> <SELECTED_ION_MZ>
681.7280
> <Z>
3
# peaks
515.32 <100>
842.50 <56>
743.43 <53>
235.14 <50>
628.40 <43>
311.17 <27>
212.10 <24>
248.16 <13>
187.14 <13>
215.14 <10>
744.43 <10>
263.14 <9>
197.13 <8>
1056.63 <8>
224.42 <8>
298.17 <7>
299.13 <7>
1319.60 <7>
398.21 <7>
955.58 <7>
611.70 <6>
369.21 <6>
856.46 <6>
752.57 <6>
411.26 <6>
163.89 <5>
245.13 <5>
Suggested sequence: VYSPNVLTLTLVDLPGLTK [90%]
Theoretical neutral mass: 2042.1663 Da
Matched intensity: 89%
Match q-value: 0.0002
Source protein: Vacuolar protein sorting-associated protein 1 (BJF96_g1301, A0A2J8E7X3)
Location: 268-286
Precursor neutral mass: 2042.162 Da
Residues whose order the peaks leave open: V1-Y2, S3-L9, P15-L17, T18-K19
Annotated peaks:
- internal LT-CO, 187.14
- internal LT-H2O, 197.13
- internal PN, 212.10
- internal LT, 215.14
- a2, 235.14
- b2-H2O, 245.13
- y2, 248.16
- b2, 263.14
- internal SPN, 299.13
- internal PNV, 311.17
- internal PGLT, 369.21
- internal SPNV, 398.21
- y5, 515.32
- y6, 628.40
- y7, 743.43
- y8, 842.50
- b8-H2O, 856.46
- y9, 955.58
- y10, 1056.63

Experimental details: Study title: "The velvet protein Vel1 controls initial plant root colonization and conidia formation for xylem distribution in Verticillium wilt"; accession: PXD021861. The sample originates from Verticillium dahliae JR2. Sample details: strain: JR2; material: mycelium; medium: potato dextrose medium; time: 72 h growth; extract: GFP-Trap affinity pull-down. Peptides were generated by digestion with trypsin. MS/MS acquired on Q Exactive HF. Peaks come from MaxQuant's processed lists, in which most multiply charged fragments are given as 1+.